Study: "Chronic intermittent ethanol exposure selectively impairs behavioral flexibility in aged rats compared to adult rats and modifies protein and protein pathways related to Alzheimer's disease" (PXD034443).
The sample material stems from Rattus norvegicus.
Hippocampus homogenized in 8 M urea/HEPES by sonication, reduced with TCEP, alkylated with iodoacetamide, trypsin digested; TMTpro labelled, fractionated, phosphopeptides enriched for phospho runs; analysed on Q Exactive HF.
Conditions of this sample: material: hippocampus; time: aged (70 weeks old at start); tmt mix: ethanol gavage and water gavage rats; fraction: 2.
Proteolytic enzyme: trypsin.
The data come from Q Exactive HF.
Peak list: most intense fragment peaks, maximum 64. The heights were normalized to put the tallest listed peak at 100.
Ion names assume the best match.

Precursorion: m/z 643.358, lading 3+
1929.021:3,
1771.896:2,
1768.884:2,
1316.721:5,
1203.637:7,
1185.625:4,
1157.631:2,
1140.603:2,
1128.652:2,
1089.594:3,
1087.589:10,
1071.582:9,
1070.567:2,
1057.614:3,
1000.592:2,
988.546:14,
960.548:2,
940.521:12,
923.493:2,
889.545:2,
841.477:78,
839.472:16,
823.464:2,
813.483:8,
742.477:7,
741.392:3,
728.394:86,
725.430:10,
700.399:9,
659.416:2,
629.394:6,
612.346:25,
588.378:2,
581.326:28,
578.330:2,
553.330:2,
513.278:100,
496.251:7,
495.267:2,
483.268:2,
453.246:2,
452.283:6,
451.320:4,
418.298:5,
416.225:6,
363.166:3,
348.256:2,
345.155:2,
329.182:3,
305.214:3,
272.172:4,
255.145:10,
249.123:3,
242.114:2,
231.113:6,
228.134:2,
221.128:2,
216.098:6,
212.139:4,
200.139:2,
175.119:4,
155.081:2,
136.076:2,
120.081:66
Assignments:
175.12 → y1 +R
272.17 → y2 +P
416.23 → y4 +GS
513.28 → y5 +P
612.35 → y6 +V
725.43 → y7 +L
839.47 → y8 +N
940.52 → y9 +T
1087.59 → y10 +F
452.28 → b1 +(+304.21)-F
581.33 → b2 +E
728.39 → b3 +F
841.48 → b4 +I
988.55 → b5 +F
1089.59 → b6 +T
1203.64 → b7 +N
1316.72 → b8 +L
255.15 → y2-17
495.27 → y5-18
496.25 → y5-17
923.49 → y9-17
1070.57 → y10-17
823.46 → b4-18
1071.58 → b6-18
1185.63 → b7-18
553.33 → a2
700.40 → a3
813.48 → a4
960.55 → a5
155.08 → internal PG
200.14 → internal NL-28
216.10 → internal TN
221.13 → internal FT-28
228.13 → internal NL
231.11 → internal FT-18
242.11 → internal PGS
249.12 → internal FT
329.18 → internal TNL
345.16 → internal FTN-18
363.17 → internal FTN
120.08 → imm. F
305.21 → whole tag
Potential peptides:
1) (+304.21)-FEFIFTNLVPGSPR - near certain
Calculated mass: 1927.0528 Da
Intensity explained: 90%
Bond coverage: 12 of 13
Protein match: BBSome complex member BBS5 (Bbs5, A0ABK0L514)
Protein positions: 106-119
Protein's organism: Rattus norvegicus